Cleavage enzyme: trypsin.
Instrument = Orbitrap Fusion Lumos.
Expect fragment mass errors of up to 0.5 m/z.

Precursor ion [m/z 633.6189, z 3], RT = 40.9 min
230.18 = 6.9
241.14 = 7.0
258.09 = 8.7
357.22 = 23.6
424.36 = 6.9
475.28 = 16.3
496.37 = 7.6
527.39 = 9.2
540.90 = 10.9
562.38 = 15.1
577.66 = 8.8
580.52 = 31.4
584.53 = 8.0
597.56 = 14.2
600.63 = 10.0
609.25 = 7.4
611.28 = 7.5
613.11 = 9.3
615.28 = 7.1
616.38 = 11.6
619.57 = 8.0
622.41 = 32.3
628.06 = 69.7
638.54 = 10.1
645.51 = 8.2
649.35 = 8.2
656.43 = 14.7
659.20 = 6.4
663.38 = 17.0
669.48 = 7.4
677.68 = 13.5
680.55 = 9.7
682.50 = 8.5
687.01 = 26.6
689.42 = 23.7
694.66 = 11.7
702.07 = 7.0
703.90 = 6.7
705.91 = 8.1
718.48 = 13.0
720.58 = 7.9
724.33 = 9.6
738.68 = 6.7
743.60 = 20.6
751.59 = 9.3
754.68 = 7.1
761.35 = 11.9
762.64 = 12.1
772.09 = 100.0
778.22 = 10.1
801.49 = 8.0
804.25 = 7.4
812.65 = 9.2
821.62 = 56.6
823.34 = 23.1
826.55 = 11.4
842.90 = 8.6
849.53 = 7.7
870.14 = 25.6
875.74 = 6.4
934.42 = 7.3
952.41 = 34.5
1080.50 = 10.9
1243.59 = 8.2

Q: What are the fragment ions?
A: y4 475.28, y5 562.38, y6 663.38, y7 823.34, y8 952.41, y9 1080.50, y9 2+ 540.90, y10 1243.59, y10 2+ 622.41, y11 2+ 687.01, y12 2+ 743.60, y13 2+ 772.09, y14 2+ 821.62, y15 2+ 870.14, y15 3+ 580.52, b2 258.09, b3 357.22, b5 527.39, b6 656.43, b11 2+ 669.48, b13 2+ 761.35, y8-H2O 934.42, b2-NH3 241.14, b7-H2O 801.49, b12-H2O 2+ 703.90, a2 230.18, precursor-H2O 3+ 628.06

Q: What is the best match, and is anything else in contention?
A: C(cam)PVGLEYKEC(cam)TSPC(cam)AK (confident)